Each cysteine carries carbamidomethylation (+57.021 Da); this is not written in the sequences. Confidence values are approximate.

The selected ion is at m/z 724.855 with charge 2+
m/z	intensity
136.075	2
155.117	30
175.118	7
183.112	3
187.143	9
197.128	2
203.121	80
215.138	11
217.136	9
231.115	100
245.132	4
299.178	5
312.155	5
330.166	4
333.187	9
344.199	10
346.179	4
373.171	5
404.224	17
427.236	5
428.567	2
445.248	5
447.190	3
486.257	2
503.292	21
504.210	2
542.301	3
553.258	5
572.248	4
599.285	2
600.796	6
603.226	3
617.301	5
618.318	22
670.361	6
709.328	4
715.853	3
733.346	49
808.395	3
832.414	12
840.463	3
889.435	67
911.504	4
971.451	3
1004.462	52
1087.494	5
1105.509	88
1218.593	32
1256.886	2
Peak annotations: 175.118 y1 +R | 333.187 y3 +AS | 404.224 y4 +A | 503.292 y5 +V | 618.318 y6 +D | 733.346 y7 +D | 832.414 y8 +V | 889.435 y9 +G | 1004.462 y10 +D | 1105.509 y11 +T | 553.258 y11++ | 1218.593 y12 +I | 231.115 b2 +VM | 344.199 b3 +I | 445.248 b4 +T | 617.301 b6 +DG | 1087.494 y11-H2O | 600.796 y12-H2O++ | 427.236 b4-H2O | 599.285 b6-H2O | 203.121 a2 | 715.853 precursor-H2O++ | 187.143 internal IT-CO | 197.128 internal IT-H2O | 215.138 internal IT | 217.136 internal MI-CO | 245.132 internal MI | 346.179 internal MIT | 373.171 internal TDGV
Sequence: VMITDGVDDVAASR (very strong, 99%)
Molecular formula: C59H101N17O23S
Monoisotopic mass: 1447.6977 Da
Share of listed intensity explained: 87%
Backbone bonds with an ion: 11 of 13
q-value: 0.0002
Observed mass: 1447.695 Da
Probable second peptide in the scan: VTEFYVYGQGER (2+), giving 330.166 b3 | 709.328 y6 | 808.395 y7 | 971.451 y8

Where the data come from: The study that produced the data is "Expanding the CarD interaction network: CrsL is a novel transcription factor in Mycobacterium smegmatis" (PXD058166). This sample is of Mycolicibacterium smegmatis origin. FLAG pull-downs were used to find interaction partners of the essential transcription factor CarD and of ApeB in Mycobacterium smegmatis. Eluates from CarD-FLAG, ApeB-FLAG and untagged wild-type strains were analysed at exponential and stationary growth phase, one run each. The sample: material: cells; genotype: wild type (untagged); time: stationary phase (24 h); medium: Middlebrook 7H9 with 0.2% glycerol and 0.05% Tween 80; extract: anti-FLAG immunoprecipitation eluate. Digestion of the proteins employed trypsin. How were the spectra acquired? On Orbitrap Fusion Lumos, using HCD.